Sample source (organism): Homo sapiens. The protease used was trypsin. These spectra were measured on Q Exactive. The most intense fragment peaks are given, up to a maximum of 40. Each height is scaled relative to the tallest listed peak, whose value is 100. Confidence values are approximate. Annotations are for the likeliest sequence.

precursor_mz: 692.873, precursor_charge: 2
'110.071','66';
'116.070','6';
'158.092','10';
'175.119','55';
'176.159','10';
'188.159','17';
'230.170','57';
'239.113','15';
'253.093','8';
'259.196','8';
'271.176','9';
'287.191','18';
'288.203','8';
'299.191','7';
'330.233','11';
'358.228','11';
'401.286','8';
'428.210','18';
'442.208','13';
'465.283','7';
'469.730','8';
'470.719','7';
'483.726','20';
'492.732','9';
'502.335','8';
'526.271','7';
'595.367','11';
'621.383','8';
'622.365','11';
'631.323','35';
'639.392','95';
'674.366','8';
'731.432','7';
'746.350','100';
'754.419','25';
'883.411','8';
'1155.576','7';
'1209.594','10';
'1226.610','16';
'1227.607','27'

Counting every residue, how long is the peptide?
It has 11 residues.

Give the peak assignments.
| m/z | ion |
|---|---|
| 110.071 | imm H |
| 158.092 | y1-NH3+ |
| 175.119 | y1+ |
| 230.170 | whole tag |
| 239.113 | int. HT |
| 253.093 | int. DH |
| 259.196 | a1+ |
| 271.176 | y2-NH3+ |
| 287.191 | b1+ |
| 288.203 | y2+ |
| 330.233 | a2+ |
| 358.228 | b2+ |
| 401.286 | y3+ |
| 442.208 | b7++ |
| 465.283 | int. HTLI |
| 483.726 | b8-H2O++ |
| 492.732 | b8++ |
| 502.335 | y4+ |
| 621.383 | y5-H2O+ |
| 622.365 | y5-NH3+ |
| 631.323 | b5+ |
| 639.392 | y5+ |
| 746.350 | b6+ |
| 754.419 | y6+ |
| 883.411 | b7+ |

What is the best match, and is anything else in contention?
1. (+229.16)-GAGTDDHTLIR [99%]